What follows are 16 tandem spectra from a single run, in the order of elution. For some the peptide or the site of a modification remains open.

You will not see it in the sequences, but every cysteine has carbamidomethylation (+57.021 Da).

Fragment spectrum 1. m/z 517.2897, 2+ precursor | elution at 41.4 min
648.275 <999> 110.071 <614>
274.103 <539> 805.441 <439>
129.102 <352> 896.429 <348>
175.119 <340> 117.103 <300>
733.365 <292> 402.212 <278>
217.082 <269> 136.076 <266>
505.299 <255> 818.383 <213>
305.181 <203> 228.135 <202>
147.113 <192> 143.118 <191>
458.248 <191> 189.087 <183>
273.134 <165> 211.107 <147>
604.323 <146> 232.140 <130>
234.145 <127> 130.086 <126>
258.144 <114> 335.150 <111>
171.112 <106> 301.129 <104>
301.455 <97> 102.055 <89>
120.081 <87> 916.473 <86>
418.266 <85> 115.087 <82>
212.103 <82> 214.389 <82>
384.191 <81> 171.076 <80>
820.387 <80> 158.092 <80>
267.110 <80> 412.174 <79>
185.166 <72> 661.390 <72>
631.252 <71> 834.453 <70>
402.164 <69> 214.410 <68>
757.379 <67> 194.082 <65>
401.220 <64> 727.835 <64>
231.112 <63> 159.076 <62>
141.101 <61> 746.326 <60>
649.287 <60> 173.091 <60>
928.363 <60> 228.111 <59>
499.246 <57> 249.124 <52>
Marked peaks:
147.113	y1 +K
234.145	y2 +S
305.181	y3 +A
418.266	y4 +L
505.299	y5 +S
661.390	y7 +GV
805.441	y9 +GS
228.135	b2 +VQ
129.102	y1-H2O
130.086	y1-NH3
916.473	y10-NH3
458.248	y10-H2O++
211.107	b2-NH3
First choice: VQGSGVSLASK picked at isotope +1
Confidence: confident

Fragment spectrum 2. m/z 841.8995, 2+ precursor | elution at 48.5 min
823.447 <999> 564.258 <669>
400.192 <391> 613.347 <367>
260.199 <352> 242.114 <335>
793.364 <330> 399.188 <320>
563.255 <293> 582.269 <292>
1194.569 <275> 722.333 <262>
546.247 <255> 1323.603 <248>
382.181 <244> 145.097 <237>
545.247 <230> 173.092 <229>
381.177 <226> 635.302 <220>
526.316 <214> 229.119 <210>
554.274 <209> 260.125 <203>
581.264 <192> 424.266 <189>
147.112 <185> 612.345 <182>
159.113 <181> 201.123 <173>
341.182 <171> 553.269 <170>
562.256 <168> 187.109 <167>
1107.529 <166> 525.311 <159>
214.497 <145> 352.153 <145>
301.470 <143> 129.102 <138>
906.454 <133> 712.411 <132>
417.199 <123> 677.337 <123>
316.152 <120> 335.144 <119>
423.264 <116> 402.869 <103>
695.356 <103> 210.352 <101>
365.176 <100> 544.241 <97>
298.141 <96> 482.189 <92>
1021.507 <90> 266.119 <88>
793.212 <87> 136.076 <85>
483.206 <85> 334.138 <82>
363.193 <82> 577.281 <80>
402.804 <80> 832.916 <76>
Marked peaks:
147.112	y1 +K
363.193	y3 +SE
564.258	y5 +SN
635.302	y6 +A
722.333	y7 +S
793.364	y8 +A
906.454	y9 +L
1107.529	y11 +SN
554.274	y11++
1194.569	y12 +S
1323.603	y13 +E
173.092	b2 +TA
260.125	b3 +S
129.102	y1-H2O
546.247	y5-H2O
242.114	b3-H2O
341.182	b4-H2O
145.097	a2
298.141	internal SVE-H2O
316.152	internal SVE
First choice: TASVESSNLASASNSEK picked at isotope +1
Confidence: confident

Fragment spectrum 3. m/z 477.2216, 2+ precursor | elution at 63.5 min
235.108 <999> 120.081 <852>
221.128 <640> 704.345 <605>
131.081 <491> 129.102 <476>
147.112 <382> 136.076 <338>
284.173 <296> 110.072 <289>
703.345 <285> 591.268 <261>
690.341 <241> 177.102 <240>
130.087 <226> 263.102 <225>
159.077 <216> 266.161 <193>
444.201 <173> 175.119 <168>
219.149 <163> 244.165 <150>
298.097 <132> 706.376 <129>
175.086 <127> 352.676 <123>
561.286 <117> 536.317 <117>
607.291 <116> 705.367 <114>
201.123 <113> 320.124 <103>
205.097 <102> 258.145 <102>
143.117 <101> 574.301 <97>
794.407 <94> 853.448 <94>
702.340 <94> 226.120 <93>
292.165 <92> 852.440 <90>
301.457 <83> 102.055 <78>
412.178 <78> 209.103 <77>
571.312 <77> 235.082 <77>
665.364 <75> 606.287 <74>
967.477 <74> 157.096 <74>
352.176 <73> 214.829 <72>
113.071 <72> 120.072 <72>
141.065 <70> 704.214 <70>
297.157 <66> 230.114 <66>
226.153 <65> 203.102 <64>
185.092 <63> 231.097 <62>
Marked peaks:
147.112	y1 +K
284.173	y2 +H
444.201	y3 +C
591.268	y4 +F
690.341	y5 +V
263.102	b2 +DF
129.102	y1-H2O
130.087	y1-NH3
266.161	y2-H2O
235.108	a2
110.072	Imm-H
120.081	Imm-F
First choice: DFVFCHK picked at isotope +1
Confidence: confident

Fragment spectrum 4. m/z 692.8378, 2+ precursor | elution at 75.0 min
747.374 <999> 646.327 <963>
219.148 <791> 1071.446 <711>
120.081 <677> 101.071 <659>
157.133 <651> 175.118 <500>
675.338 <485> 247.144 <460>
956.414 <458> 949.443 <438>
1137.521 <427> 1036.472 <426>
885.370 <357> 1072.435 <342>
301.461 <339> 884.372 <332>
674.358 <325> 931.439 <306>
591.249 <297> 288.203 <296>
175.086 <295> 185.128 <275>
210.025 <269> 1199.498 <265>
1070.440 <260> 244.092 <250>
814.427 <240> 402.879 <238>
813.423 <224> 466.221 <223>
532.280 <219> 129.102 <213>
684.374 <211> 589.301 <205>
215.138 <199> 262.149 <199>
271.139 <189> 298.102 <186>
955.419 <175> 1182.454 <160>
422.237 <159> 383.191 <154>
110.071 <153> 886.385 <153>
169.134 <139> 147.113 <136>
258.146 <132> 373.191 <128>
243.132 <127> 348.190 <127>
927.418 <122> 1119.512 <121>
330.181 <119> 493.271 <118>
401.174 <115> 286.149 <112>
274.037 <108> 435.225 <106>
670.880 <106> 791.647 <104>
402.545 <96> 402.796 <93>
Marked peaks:
175.118	y1 +R
288.203	y2 +L
949.443	y7
1036.472	y8 +S
1137.521	y9 +T
247.144	b2 +FV
348.190	b3 +T
435.225	b4 +S
1119.512	y9-H2O
330.181	b3-H2O
219.148	a2
101.071	Imm-Q
120.081	Imm-F
First choice: FVTSCRCGQLR picked at isotope +1
Confidence: confident

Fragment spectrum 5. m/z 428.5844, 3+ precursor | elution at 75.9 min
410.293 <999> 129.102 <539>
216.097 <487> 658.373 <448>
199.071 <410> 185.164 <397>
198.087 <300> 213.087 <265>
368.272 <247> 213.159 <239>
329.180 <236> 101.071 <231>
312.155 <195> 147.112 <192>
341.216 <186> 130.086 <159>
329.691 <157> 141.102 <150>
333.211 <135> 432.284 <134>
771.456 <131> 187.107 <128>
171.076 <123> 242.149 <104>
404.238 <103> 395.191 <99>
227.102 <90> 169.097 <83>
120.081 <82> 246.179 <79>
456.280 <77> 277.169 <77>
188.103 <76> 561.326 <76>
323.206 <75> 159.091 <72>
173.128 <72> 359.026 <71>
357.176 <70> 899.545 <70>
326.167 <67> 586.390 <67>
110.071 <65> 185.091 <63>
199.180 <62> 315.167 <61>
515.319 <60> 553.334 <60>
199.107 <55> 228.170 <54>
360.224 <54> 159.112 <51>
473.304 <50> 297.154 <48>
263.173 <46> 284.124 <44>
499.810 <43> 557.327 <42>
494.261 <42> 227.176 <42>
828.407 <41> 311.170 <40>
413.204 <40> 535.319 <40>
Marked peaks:
147.112	y1 +K
246.179	y2 +V
333.211	y3 +S
432.284	y4 +V
561.326	y5 +E
658.373	y6 +P
329.691	y6++
771.456	y7 +L
899.545	y8 +K
499.810	y9++ +V
557.327	y10++ +D
404.238	y11+++ +P
169.097	b2 +AP
284.124	b3 +D
129.102	y1-H2O
130.086	y1-NH3
228.170	y2-H2O
494.261	b5-NH3
141.102	a2
312.155	internal PDV
326.167	internal PEV
413.204	internal PEVS
456.280	internal DVKL
553.334	internal PDVKL
First choice: APDVKLPEVSVK picked at isotope +2
Confidence: confident
Source protein: PDZ domain-containing protein (A0A8D1PL61)

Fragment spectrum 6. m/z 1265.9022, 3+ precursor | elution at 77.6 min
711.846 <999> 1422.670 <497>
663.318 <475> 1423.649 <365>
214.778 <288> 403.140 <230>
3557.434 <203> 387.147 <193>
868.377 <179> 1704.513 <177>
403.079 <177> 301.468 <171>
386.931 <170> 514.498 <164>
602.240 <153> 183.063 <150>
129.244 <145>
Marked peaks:
663.318	y13++
1422.670	y14 +P
711.846	y14++
387.147	b3 +EQE
1423.649	b26-NH3++
First choice: EQEPEKADAEETETTQEPSELPPPAEATESAPEAR picked at isotope +2
Confidence: possible
Next best: EQEPEKADAEETETTQ(deam)EPSELPPPAEATESAPEAR picked at isotope +1 [unlikely]

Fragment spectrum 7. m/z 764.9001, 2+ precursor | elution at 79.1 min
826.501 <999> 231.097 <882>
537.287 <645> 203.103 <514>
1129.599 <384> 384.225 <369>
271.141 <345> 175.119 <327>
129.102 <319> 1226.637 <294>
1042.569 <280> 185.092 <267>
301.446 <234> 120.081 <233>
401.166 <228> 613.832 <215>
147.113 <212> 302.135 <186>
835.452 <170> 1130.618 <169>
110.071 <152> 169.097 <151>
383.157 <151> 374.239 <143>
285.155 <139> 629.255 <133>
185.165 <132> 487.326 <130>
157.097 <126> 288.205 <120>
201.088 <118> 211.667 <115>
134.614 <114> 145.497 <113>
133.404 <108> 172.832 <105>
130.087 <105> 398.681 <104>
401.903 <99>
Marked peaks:
147.113	y1 +K
374.239	y3 +QV
487.326	y4 +I
826.501	y7 +PEL
1042.569	y9 +SE
1129.599	y10 +S
613.832	y11++ +P
231.097	b2 +TE
302.135	b3 +A
129.102	y1-H2O
130.087	y1-NH3
203.103	a2
157.097	internal PS-CO
169.097	internal AP
185.092	internal PS
201.088	internal EA
401.166	internal PSSE
First choice: TEAPSSEPELIQVK picked at isotope +1
Confidence: confident
Source protein: Amino acid transporter (SLC1A5, F1RM08)

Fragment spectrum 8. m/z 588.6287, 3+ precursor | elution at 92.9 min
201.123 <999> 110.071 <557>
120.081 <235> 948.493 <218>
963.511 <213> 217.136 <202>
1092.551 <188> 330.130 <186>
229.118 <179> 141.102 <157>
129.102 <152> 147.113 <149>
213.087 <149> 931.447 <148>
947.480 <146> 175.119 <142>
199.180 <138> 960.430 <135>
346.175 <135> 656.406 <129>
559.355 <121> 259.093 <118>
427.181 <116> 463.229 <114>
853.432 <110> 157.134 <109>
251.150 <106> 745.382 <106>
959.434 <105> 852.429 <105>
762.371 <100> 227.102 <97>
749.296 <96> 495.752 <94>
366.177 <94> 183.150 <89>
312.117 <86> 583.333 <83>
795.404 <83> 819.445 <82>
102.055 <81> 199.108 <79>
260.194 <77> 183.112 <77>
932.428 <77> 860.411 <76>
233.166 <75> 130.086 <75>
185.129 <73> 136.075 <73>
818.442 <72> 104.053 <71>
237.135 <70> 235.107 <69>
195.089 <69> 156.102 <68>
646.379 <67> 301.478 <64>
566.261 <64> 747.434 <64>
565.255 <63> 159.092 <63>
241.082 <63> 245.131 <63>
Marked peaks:
147.113	y1 +K
559.355	y5
747.434	y7 +TS
963.511	y9 +SE
1092.551	y10 +E
229.118	b2 +DI
129.102	y1-H2O
130.086	y1-NH3
201.123	a2
312.117	internal EEA-H2O
330.130	internal EEA
102.055	Imm-E
First choice: DIEEAIESETSGNLKK picked at isotope +1
Confidence: probable

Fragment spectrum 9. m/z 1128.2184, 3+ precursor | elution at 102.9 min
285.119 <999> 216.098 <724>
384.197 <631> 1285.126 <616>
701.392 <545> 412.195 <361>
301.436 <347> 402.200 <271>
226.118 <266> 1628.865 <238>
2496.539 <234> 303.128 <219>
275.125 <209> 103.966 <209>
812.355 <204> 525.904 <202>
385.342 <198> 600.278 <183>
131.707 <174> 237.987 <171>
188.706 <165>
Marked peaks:
701.392	y6
1285.126	y25++
216.098	b2 +SQ
303.128	b3 +S
402.200	b4 +V
285.119	b3-H2O
226.118	internal QP
412.195	internal PGAW
First choice: SQSVPGAWPGASPLSSQPLSGSSYQSHPLTQSR picked at isotope +1
Confidence: possible

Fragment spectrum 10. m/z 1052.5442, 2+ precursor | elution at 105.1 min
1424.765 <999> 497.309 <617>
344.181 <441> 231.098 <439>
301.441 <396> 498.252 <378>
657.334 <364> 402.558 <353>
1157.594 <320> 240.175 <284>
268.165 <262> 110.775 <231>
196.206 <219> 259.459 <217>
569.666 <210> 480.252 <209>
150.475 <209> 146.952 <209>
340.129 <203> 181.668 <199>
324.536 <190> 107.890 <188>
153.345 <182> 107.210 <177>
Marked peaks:
497.309	y5
657.334	y6 +C
1157.594	y11
1424.765	y14 +PGI
231.098	b2 +TE
344.181	b3 +L
498.252	b5-H2O
268.165	internal PGI
First choice: TELATYPGITVSNVCPGPVK picked at isotope +1
Confidence: probable
Source protein: Dehydrogenase/reductase 7 (DHRS7, A0A8D0SZ12)

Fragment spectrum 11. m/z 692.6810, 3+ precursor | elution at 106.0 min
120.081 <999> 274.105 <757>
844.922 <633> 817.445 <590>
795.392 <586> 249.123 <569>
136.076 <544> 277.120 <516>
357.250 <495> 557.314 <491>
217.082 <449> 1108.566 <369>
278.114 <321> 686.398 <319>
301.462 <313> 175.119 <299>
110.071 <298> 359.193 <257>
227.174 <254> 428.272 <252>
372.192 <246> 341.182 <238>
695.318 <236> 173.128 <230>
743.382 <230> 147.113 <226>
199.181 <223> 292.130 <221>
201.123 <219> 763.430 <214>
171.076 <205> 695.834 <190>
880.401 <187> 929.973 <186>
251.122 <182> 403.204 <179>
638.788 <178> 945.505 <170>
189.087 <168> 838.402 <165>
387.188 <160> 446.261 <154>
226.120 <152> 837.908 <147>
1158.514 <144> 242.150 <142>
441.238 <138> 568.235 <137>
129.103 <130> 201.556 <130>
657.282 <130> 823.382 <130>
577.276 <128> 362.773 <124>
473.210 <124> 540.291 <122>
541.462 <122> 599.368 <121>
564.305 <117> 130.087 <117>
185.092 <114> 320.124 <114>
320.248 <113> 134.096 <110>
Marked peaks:
175.119	y1 +R
428.272	y3 +PR
557.314	y4 +E
743.382	y6 +AD
372.192	y6++
638.788	y11++
795.392	y14++ +SLL
844.922	y15++ +V
929.973	y17++ +GL
217.082	b2 +TD
274.105	b3 +G
387.188	b4 +L
540.291	y4-NH3
1158.514	y10-NH3
189.087	a2
359.193	a4
First choice: TDGLVSLLTTSEDADEPRR picked at isotope +1
Confidence: confident

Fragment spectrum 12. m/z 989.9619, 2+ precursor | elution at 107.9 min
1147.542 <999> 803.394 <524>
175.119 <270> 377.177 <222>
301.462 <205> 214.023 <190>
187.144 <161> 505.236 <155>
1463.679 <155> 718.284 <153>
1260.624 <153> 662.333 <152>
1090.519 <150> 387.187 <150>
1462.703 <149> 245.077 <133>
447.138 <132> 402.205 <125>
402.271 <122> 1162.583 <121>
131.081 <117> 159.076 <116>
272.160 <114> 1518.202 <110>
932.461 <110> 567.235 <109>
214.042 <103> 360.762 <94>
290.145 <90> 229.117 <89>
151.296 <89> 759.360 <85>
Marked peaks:
175.119	y1 +R
290.145	y2 +D
377.177	y3 +S
505.236	y4 +Q
803.394	y7 +GQL
1090.519	y9 +TW
1147.542	y10 +G
1260.624	y11 +I
1462.703	y13 +SD
159.076	b2 +SA
272.160	b3 +I
387.187	b4 +D
718.284	b7 +ESD
131.081	a2
229.117	internal ID
245.077	internal DE
447.138	internal DESD
First choice: SAIDESDIGTWGQLQSDR picked at isotope +1
Confidence: confident

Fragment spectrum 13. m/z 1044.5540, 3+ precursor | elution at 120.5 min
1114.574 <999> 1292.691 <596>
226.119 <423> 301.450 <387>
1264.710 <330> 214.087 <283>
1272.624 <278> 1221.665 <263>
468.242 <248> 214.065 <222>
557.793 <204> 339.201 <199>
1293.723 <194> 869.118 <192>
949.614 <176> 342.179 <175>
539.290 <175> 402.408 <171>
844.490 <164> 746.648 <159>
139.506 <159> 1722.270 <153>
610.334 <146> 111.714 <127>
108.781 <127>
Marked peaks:
1114.574	y11
557.793	y11++
1272.624	y13 +SA
1221.665	b13
1292.691	b14 +A
1264.710	a14
339.201	internal PQL
468.242	internal PQLE
First choice: GGRPGLTIGGNIQAPQLEVSAPSANIEGLEGK picked at isotope +1
Confidence: possible

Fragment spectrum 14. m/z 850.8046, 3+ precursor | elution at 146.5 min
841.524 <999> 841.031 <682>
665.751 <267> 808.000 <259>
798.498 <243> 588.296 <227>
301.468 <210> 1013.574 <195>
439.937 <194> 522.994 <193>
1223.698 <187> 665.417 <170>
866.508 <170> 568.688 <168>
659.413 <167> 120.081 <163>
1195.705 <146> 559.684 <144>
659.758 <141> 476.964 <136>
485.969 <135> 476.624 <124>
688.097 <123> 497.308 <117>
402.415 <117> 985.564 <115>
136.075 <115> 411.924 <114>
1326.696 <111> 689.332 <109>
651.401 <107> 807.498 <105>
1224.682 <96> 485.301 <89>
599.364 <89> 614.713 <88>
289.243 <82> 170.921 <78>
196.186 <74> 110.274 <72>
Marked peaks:
588.296	y5
1326.696	y13
866.508	b8
1013.574	b9 +F
1223.698	b11 +PL
120.081	Imm-F
First choice: ERPISLGIFPLPAGEGLLTPDTQK picked at isotope +1
Confidence: possible

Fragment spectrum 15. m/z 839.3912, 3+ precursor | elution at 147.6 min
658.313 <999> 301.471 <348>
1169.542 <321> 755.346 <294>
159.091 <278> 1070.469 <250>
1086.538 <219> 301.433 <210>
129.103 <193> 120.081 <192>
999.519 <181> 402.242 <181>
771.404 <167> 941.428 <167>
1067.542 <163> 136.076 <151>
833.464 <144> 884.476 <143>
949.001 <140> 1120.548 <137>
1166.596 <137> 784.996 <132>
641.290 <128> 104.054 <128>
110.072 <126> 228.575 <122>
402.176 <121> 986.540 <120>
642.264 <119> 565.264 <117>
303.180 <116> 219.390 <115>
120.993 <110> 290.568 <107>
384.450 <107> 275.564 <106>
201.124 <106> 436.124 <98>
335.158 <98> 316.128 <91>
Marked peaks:
303.180	y2 +QR
658.313	y5 +PEE
771.404	y6 +I
884.476	y7 +L
999.519	y8 +D
1086.538	y9 +S
642.264	b7
755.346	b8 +L
941.428	b9 +W
1070.469	b10 +E
1169.542	b11 +V
641.290	y5-NH3
201.124	internal SL
316.128	internal WE
104.054	Imm-M
110.072	Imm-H
159.091	Imm-W
First choice: HGGATMSLWEVMQ(deam)SDLIPEEQR picked at isotope +1
Confidence: possible
Next best: HGGATMSLWEVMQSDLIPEEQR picked at isotope +2 [unlikely]

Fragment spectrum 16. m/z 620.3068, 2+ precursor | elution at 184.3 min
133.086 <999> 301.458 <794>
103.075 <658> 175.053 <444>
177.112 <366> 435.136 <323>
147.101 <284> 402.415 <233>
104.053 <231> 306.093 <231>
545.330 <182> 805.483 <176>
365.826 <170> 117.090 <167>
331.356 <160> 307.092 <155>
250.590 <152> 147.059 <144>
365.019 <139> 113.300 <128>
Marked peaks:
545.330	y5
805.483	y7 +LF
175.053	b1 +(carb)-M
306.093	b2 +M
435.136	b3 +E
147.059	a1
104.053	Imm-M
First choice: (carb)-MMELFGLVEK
Confidence: possible

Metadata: The sample analysed here came from Sus scrofa domesticus. Protein digestion was performed with trypsin. Precursors were fragmented using HCD; instrument: Q Exactive HF.